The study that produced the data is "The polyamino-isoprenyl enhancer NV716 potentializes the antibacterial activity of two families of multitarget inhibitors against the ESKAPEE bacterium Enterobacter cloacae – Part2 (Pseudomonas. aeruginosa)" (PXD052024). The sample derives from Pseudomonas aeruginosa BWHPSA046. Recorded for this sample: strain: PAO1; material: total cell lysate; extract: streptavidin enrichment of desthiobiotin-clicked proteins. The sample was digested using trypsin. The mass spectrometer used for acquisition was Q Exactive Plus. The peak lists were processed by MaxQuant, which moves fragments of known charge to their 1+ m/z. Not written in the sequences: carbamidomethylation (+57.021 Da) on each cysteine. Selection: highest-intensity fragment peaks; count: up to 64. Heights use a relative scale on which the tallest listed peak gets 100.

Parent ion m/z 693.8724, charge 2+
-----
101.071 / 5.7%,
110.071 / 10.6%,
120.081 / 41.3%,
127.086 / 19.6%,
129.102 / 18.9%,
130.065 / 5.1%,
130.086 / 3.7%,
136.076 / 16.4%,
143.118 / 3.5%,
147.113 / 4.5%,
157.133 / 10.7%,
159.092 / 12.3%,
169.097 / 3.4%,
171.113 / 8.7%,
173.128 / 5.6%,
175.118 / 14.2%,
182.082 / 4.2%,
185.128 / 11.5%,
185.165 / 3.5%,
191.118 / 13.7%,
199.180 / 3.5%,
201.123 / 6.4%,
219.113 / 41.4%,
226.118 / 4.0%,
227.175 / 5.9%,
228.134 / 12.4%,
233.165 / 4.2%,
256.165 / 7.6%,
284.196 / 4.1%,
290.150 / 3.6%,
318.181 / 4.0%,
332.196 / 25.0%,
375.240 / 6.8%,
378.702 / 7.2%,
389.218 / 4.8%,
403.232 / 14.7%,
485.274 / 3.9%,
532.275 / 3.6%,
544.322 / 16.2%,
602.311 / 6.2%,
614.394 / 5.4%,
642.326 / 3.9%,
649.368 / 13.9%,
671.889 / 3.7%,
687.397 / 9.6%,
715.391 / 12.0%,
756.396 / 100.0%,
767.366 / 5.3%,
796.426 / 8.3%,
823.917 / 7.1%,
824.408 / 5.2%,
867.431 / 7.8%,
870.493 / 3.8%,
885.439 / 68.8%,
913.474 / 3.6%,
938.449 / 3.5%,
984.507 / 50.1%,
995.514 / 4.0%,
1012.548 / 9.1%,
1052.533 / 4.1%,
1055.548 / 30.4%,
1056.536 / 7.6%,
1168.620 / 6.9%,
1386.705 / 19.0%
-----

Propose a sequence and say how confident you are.
FALAVEPDNAALR [near certain]

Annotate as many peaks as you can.
ion	m/z
y1	175.118
y5	544.322
y7	756.396
y7²⁺	378.702
y8	885.439
y9	984.507
y10	1055.548
y11	1168.620
b2	219.113
b3	332.196
b4	403.232
y6-NH3	642.326
y8-H2O	867.431
a2	191.118
a4	375.240
int(AV-CO)	143.118
int(AL-CO)	157.133
int(AV)	171.113
int(AL)	185.128
int(ALA)	256.165
int(LAV)	284.196
imm F	120.081

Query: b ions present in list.
b2, b3 and b4.

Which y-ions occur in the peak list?
y1, y5, y7, y8, y9, y10 and y11.